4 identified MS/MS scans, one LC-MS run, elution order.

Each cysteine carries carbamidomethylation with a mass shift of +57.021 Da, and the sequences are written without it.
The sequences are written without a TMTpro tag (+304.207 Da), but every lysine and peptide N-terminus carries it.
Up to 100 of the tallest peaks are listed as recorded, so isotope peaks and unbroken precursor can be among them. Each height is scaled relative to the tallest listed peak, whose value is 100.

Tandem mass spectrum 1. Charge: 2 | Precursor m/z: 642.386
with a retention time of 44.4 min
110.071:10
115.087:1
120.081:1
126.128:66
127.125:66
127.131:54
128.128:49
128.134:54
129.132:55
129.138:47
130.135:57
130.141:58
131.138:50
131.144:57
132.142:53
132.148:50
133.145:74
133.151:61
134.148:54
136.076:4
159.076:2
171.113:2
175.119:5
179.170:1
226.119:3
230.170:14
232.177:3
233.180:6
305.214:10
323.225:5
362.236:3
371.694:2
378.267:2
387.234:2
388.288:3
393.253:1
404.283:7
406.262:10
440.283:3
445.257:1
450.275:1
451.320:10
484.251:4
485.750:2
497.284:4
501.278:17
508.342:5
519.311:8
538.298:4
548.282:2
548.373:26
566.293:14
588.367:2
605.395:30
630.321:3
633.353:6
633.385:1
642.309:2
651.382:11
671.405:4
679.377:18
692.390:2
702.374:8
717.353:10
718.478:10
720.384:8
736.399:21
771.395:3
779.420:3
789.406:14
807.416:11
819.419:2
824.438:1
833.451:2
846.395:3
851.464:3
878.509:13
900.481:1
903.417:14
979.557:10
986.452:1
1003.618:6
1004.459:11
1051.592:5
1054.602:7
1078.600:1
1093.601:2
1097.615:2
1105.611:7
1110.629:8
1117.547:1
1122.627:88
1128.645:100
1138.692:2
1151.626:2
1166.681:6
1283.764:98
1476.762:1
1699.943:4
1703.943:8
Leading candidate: VMGSGPK [85%]
Chemical formula: C44[13C]14H100N10[15N]4O15S
Bonds covered: 4 of 6
Ion assignments: {"451.320": "y1", "548.373": "y2", "605.395": "y3", "404.283": "b1", "679.377": "b4", "736.399": "b5", "833.451": "b6", "588.367": "y3-NH3", "651.382": "a4", "633.385": "prec-H2O^2+", "1283.764": "prec", "305.214": "tag ion", "126.128": "tag reporter", "127.125": "tag reporter", "127.131": "tag reporter", "128.128": "tag reporter", "128.134": "tag reporter", "129.132": "tag reporter", "129.138": "tag reporter", "130.135": "tag reporter", "130.141": "tag reporter", "131.138": "tag reporter", "131.144": "tag reporter", "132.142": "tag reporter", "132.148": "tag reporter", "133.145": "tag reporter", "133.151": "tag reporter", "134.148": "tag reporter"}
Likely also present: VDNSSLTGESEPQTR/3 at m/z 641.99, with y1 175.119, y4 501.278, b2 519.311, y5 630.321, b3 633.353, y6 717.353, b4 720.384, b5 807.416, y7 846.395, y8 903.417, y9 1004.459, y10 1117.547

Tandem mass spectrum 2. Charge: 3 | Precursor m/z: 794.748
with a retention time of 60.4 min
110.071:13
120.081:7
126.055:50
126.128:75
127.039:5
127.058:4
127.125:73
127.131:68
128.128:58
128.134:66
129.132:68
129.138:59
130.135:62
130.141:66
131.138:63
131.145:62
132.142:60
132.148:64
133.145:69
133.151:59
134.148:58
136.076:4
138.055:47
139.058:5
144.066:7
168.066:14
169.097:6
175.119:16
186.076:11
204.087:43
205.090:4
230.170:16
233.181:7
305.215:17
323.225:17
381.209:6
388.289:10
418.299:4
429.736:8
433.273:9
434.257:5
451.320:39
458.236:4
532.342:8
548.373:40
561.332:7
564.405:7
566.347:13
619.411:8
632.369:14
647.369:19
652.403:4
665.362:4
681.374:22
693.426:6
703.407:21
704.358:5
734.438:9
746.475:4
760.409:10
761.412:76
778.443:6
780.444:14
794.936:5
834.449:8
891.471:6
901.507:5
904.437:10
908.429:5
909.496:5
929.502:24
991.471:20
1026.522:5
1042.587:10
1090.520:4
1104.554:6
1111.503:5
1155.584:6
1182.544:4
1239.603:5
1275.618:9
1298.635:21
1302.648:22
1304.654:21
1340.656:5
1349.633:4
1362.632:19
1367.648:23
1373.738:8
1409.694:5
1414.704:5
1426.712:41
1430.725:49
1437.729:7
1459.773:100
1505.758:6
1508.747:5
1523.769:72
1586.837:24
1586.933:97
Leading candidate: GGIDNPAITSDQEVDDK [99%]
Chemical formula: C88[13C]14H166N22[15N]4O38
Bonds covered: 10 of 16
Ion assignments: {"451.320": "y1", "566.347": "y2", "681.374": "y3", "780.444": "y4", "1239.603": "y8", "1340.656": "y9", "532.342": "b3", "647.369": "b4", "761.412": "b5", "929.502": "b7", "1042.587": "b8", "891.471": "y5-H2O", "901.507": "a7", "305.215": "tag ion", "126.128": "tag reporter", "127.125": "tag reporter", "127.131": "tag reporter", "128.128": "tag reporter", "128.134": "tag reporter", "129.132": "tag reporter", "129.138": "tag reporter", "130.135": "tag reporter", "130.141": "tag reporter", "131.138": "tag reporter", "131.145": "tag reporter", "132.142": "tag reporter", "132.148": "tag reporter", "133.145": "tag reporter", "133.151": "tag reporter", "134.148": "tag reporter"}

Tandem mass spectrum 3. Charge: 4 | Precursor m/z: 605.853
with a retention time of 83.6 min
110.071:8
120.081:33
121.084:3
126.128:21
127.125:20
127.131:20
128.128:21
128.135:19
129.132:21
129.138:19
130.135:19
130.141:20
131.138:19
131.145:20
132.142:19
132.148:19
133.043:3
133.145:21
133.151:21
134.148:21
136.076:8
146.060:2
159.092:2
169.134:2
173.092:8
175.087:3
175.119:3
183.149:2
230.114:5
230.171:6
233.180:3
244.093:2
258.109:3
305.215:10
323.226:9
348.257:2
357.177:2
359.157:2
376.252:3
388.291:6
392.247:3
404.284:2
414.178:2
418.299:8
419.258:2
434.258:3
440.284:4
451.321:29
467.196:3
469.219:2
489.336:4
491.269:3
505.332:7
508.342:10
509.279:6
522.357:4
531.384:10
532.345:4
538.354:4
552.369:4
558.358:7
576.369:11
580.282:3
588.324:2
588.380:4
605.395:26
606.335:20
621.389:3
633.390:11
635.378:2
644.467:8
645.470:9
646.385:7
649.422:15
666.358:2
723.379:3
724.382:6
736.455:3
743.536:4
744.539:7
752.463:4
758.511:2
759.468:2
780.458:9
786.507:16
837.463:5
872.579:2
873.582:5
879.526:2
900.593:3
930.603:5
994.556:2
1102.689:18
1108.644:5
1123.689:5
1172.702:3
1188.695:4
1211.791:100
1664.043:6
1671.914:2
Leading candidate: ALSPLLQEVPSASSSPTK [99%]
Chemical formula: C95[13C]14H184N22[15N]4O34
Bonds covered: 8 of 17
Ion assignments: {"451.321": "y1", "552.369": "y2", "649.422": "y3", "736.455": "y4", "376.252": "b1", "489.336": "b2", "576.369": "b3", "786.507": "b5", "558.358": "b3-H2O", "348.257": "a1", "758.511": "a5", "305.215": "tag ion", "126.128": "tag reporter", "127.125": "tag reporter", "127.131": "tag reporter", "128.128": "tag reporter", "128.135": "tag reporter", "129.132": "tag reporter", "129.138": "tag reporter", "130.135": "tag reporter", "130.141": "tag reporter", "131.138": "tag reporter", "131.145": "tag reporter", "132.142": "tag reporter", "132.148": "tag reporter", "133.145": "tag reporter", "133.151": "tag reporter", "134.148": "tag reporter"}

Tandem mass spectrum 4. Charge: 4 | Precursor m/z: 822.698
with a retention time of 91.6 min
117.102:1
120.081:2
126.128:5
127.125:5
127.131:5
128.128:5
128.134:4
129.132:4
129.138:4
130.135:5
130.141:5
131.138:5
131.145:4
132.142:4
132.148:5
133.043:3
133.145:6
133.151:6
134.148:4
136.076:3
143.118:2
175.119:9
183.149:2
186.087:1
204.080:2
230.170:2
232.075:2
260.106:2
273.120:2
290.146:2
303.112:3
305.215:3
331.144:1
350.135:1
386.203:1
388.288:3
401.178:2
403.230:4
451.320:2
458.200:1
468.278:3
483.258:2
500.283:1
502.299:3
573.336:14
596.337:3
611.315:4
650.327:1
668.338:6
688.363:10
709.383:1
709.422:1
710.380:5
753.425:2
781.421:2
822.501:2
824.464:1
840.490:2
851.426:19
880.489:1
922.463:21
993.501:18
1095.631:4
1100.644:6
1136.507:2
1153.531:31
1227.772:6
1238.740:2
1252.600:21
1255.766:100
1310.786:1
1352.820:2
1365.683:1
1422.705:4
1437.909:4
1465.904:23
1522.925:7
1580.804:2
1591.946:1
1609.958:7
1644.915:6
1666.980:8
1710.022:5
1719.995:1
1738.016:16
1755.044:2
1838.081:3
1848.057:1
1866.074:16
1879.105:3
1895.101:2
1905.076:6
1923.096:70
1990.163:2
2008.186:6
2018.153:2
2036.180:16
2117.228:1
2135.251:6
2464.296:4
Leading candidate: YQNLKPIGSGAQGIVCAAYDAVLDR [99%]
Chemical formula: C133[13C]14H237N35[15N]4O43S
Bonds covered: 23 of 24
Ion assignments: {"175.119": "y1", "290.146": "y2", "403.230": "y3", "502.299": "y4", "573.336": "y5", "688.363": "y6", "851.426": "y7", "922.463": "y8", "993.501": "y9", "1153.531": "y10", "1252.600": "y11", "1365.683": "y12", "1422.705": "y13", "468.278": "b1", "596.337": "b2", "710.380": "b3", "1255.766": "b5", "1352.820": "b6", "1465.904": "b7", "1522.925": "b8", "1609.958": "b9", "1666.980": "b10", "1738.016": "b11", "1866.074": "b12", "1923.096": "b13", "2036.180": "b14", "2135.251": "b15", "273.120": "y2-NH3", "386.203": "y3-NH3", "1136.507": "y10-NH3", "1238.740": "b5-NH3", "1591.946": "b9-H2O", "1719.995": "b11-H2O", "1848.057": "b12-H2O", "1905.076": "b13-H2O", "2018.153": "b14-H2O", "2117.228": "b15-H2O", "1227.772": "a5", "1437.909": "a7", "1710.022": "a11", "1838.081": "a12", "1895.101": "a13", "2008.186": "a14", "186.087": "int(QG)", "204.080": "int(CA-CO)", "232.075": "int(CA)", "260.106": "int(VC)", "303.112": "int(CAA)", "331.144": "int(VCA)", "350.135": "int(AYD)", "483.258": "int(PIGSGA)", "133.043": "imm(C(cam))", "136.076": "imm(Y)", "305.215": "tag ion", "126.128": "tag reporter", "127.125": "tag reporter", "127.131": "tag reporter", "128.128": "tag reporter", "128.134": "tag reporter", "129.132": "tag reporter", "129.138": "tag reporter", "130.135": "tag reporter", "130.141": "tag reporter", "131.138": "tag reporter", "131.145": "tag reporter", "132.142": "tag reporter", "132.148": "tag reporter", "133.145": "tag reporter", "133.151": "tag reporter", "134.148": "tag reporter"}

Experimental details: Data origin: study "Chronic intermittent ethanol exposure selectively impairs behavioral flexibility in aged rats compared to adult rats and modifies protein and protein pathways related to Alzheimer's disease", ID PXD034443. Biological source: Rattus norvegicus. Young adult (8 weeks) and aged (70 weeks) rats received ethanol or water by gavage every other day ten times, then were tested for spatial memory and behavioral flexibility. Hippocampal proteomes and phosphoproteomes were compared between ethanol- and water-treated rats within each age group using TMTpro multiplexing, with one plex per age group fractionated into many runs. The digestion used trypsin. Which instrument? Q Exactive HF.